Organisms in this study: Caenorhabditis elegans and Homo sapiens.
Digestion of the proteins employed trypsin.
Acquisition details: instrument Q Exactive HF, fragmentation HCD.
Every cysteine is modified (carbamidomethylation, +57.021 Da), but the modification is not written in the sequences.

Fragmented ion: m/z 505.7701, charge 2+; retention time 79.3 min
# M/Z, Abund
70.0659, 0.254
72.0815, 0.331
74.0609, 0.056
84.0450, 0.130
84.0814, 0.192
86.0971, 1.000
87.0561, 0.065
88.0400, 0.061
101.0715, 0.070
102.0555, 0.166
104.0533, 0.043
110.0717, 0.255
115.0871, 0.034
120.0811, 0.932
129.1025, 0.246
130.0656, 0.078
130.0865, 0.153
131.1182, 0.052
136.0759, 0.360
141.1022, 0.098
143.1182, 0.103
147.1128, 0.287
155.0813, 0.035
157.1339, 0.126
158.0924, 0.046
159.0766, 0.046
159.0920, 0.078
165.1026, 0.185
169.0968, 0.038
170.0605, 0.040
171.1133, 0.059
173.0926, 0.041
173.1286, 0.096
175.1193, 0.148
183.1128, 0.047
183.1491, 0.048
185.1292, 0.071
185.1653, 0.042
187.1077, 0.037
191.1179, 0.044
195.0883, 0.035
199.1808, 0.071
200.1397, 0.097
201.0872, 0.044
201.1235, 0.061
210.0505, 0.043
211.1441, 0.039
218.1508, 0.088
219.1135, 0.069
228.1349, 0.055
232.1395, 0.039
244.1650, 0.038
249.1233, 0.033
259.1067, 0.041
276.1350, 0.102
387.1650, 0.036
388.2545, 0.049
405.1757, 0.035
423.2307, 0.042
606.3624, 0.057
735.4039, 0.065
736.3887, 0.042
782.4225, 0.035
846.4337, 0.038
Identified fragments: 147.11 (y_1), 218.15 (y_2), 388.25 (y_4), 606.36 (y_6), 735.40 (y_7), 276.14 (b_2), 405.18 (b_3), 129.10 (y_1-H2O), 130.09 (y_1-NH3), 200.14 (y_2-H2O), 201.12 (y_2-NH3), 846.43 (y_8-NH3), 423.23 (y_8-H2O²⁺), 259.11 (b_2-NH3), 387.17 (b_3-H2O), 143.12 (internal GI-CO), 157.13 (internal IA-CO), 171.11 (internal GI), 185.13 (internal IA), 191.12 (internal FA-CO), 219.11 (internal FA), 84.05 (imm E-H2O), 84.08 (imm K-NH3), 86.10 (imm L/I), 101.07 (imm Q), 102.06 (imm E), 120.08 (imm F)
Peptide call: FQEFAGIAK - 0.99
PTMs: none | Chemical formula: C48H71N11O13 | Calculated mass: 1009.5233 Da | Precursor error: +2.3 ppm | Explained intensity: 59% | Protein: Matrix metalloproteinase-C (zmp-3, G5EBU3) | Protein positions: 97-105 | Protein's organism: Caenorhabditis elegans | Residues the ladder does not order: F1-Q2, F4-A5, G6-I7